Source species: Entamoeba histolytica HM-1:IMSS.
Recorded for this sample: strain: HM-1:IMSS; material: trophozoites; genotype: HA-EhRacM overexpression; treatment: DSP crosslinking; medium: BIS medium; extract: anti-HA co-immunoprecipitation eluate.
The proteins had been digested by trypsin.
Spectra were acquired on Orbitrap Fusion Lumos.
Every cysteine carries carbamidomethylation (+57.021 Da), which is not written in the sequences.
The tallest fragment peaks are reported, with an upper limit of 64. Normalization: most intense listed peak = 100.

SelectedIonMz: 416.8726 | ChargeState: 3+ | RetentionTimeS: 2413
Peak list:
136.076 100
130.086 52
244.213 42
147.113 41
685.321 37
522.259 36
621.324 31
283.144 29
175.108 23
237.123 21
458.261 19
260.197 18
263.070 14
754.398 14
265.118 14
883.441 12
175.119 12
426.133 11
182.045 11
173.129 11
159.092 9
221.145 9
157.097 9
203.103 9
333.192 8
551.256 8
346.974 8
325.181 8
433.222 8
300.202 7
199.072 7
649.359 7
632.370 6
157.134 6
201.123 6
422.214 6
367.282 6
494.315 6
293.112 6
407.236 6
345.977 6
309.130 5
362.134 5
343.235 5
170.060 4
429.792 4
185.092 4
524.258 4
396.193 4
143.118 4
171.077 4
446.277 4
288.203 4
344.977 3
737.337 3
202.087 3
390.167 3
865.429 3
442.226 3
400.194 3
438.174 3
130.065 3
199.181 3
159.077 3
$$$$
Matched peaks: y1 147.113; y2 333.192; y3 446.277; y6 754.398; y7 883.441; y7 2+ 442.226; b2 203.103; y1-NH3 130.086; y7-H2O 865.429; y7-H2O 2+ 433.222; b2-H2O 185.092; a2 175.108; internal GNH 309.130; internal GNHL 422.214; internal EGNH 438.174; immonium Y 136.076; immonium W 159.092
Best hit: TTYEGNHLWK
Estimated confidence: very strong
PTMs: none
Chemical formula: C57H81N15O17
Mass error: +2.0 ppm
Share of listed intensity explained: 39%
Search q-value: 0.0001
Protein: AP-5 complex subunit zeta-1 C-terminal TPR domain-containing protein (EHI_178870, C4LUV1)
Residues: 431-440
Observed mass: 1247.596 Da
Order not shown by the fragments: G5-H7